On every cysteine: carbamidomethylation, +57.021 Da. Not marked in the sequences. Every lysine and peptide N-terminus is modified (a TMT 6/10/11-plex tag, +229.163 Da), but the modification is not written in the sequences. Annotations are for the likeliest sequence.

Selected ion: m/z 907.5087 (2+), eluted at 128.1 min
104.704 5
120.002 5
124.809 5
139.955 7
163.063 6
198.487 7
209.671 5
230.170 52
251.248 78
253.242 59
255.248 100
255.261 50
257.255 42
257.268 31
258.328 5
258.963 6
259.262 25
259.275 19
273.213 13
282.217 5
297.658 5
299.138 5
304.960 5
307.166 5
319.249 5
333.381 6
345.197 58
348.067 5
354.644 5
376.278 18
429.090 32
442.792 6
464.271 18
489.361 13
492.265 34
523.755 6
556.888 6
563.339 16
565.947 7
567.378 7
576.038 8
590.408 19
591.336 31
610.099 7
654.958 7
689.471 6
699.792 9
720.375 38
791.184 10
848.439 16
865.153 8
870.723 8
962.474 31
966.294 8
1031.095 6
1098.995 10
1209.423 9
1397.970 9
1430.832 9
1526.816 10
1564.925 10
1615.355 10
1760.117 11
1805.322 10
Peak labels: 230.170 (intact tag) | 345.197 (b1) | 376.278 (y1) | 464.271 (a2) | 489.361 (y2) | 492.265 (b2) | 563.339 (a3) | 590.408 (y3) | 591.336 (b3) | 689.471 (y4) | 720.375 (b4) | 848.439 (b5) | 962.474 (b6)
Peptide candidates:
#1 DFVEQNYVTLK, 0.99
Formula: C78[13C]8H134N16[15N]2O24; Calculated monoisotopic mass: 1813.0027 Da; Protein: NADH dehydrogenase [ubiquinone] 1 alpha subcomplex subunit 2 (A0A3Q2DB63); Precursor neutral mass: 1813.003 Da; Order not shown by the fragments: none

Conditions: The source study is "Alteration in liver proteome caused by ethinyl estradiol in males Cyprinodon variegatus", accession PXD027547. The sample was taken from Cyprinodon variegatus. The proteins were cleaved with trypsin. Spectra were acquired on LTQ Orbitrap Elite.